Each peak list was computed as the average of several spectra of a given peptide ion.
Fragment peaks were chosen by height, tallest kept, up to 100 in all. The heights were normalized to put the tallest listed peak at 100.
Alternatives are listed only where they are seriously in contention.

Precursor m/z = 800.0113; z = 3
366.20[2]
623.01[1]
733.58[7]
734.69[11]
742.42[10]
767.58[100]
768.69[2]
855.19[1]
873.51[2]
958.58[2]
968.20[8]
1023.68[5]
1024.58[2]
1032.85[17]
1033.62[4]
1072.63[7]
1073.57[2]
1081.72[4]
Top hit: VHEVEYS(+79.97)DDNEKNENDIIR
Est. probability: 55%
Lower-ranked matches: VHEVEY(+79.97)SDDNEKNENDIIR (5%)
The doubt is over which residue is modified.
Peak assignments, assuming the first: y_7 873.51 | y_17++ 1081.72 | b_3 366.20 | y_16-H3PO4++ 968.20 | y_17-H3PO4++ 1032.85 | y_17-H2O++ 1072.63 | y_18-H3PO4+++ 734.69 | y_6-NH3 or b_18+++ 742.42 | p-H3PO4+++ 767.58

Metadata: Sample origin: Plasmodium falciparum. The data were collected using CID fragmentation. Fragment tolerance: 0.5 m/z.